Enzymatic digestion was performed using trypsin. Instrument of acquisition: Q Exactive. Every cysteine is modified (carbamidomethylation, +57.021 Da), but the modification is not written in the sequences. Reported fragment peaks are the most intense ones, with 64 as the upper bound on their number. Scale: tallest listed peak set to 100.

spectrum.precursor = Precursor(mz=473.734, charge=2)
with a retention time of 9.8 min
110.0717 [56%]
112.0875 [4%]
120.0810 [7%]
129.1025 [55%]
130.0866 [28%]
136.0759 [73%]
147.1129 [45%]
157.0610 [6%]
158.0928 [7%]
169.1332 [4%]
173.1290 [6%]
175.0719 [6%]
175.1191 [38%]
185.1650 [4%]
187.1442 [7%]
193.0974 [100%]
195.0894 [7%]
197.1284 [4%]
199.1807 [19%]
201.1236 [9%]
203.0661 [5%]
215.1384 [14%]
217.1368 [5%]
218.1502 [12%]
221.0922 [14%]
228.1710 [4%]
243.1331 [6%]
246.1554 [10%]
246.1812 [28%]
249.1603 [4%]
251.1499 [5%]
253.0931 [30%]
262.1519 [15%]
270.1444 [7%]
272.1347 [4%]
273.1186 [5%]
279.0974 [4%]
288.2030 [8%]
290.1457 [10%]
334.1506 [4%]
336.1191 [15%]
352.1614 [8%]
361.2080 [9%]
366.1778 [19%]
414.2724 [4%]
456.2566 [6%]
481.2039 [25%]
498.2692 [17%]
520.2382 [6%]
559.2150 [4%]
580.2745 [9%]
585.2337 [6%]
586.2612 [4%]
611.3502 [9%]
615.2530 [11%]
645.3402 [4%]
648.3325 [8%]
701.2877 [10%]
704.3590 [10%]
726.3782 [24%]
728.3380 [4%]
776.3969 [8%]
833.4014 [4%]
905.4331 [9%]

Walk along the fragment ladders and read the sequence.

With m/z 473.734 and charge 2+, the precursor has a neutral mass of 945.453 Da.

Series: y; read from: C-terminus; start: water plus a proton (19.018):
y1 147.1129: +128.0951 = K
y2 246.1812: +99.0683 = V
y3 361.2080: +115.0268 = D
y4 498.2692: +137.0612 = H
y5 611.3502: +113.0810 = L/I
y6 726.3782: +115.0280 = D
How far from the last y ion to MH+? 220.08 = possibly G + Y (order not shown)

Reading from the N-terminal end, the b series starts at a proton (1.007):
b2 221.0922: +220.0849 = possibly G + Y (order not shown)
b3 336.1191: +115.0269 = D
b5 586.2612: +250.1421 = possibly H + L/I (order not shown)
b6 701.2877: +115.0265 = D
MH+ less water exceeds the last b ion by 227.16, corresponding to possibly K + V (order not shown)

Together the steps give <gap 220.0849>DLHDVK, with each open stretch written as its mass. Read L as L or I.

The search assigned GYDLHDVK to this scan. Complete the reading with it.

220.0849: GY, 220.085 by calculation
The peptide's calculated mass is 945.456 Da.

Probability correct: 99%
Annotated peaks:
110.0717	imm(H)
129.1025	y1-H2O
130.0866	y1-NH3
136.0759	imm(Y)
147.1129	y1
193.0974	a2
221.0922	b2
228.1710	y2-H2O
246.1812	y2
251.1499	internal-LH
253.0931	internal-HD
279.0974	internal-YD
336.1191	b3
352.1614	internal-HDV
361.2080	y3
366.1778	internal-DLH
481.2039	internal-DLHD
498.2692	y4
586.2612	b5
611.3502	y5
701.2877	b6
726.3782	y6